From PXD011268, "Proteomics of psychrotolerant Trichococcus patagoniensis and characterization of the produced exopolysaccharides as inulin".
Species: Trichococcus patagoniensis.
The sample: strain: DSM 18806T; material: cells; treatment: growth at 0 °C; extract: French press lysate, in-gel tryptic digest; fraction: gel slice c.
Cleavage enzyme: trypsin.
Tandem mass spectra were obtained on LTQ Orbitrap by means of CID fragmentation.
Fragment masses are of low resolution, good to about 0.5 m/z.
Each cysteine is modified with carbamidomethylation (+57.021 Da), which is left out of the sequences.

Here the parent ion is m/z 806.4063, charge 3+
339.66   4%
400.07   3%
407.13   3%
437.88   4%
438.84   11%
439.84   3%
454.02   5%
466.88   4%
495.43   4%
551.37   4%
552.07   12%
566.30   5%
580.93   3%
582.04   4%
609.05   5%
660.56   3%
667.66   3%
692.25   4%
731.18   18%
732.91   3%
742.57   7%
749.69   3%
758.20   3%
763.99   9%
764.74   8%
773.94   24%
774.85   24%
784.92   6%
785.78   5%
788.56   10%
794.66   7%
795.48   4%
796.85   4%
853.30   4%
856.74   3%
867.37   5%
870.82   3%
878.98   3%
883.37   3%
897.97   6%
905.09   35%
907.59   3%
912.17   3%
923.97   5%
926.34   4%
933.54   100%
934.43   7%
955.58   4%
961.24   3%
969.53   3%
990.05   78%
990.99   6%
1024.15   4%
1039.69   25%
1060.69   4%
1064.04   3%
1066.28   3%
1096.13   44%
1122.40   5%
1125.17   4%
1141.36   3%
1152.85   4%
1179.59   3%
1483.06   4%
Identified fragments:
* 438.84 = b(4)+
* 439.84 = b(4)+ M+1
* 552.07 = b(5)+
* 609.05 = b(6)+
* 731.18 = y(19)+++
* 905.09 = y(15)++
* 926.34 = b(17)++
* 933.54 = y(16)++
* 990.05 = y(17)++
* 1024.15 = b(10)+
* 1039.69 = y(18)++
* 1096.13 = y(19)++
* 1141.36 = y(9)+
Match: ILLVIGPCSAHDEEAVM[+15.9949]EYVR - secure
Modified residues: oxidation on M17
Chemical formula: C105H169N27O34S2
Bond coverage: 8 of 20
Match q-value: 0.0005
Protein: Phospho-2-dehydro-3-deoxyheptonate aldolase (C8U37_11281, A0A2T5IJ43)
Taxon: Trichococcus patagoniensis
Order not fixed by the main ion series: P7-A10, H11-D12, E13-M17, E18-R21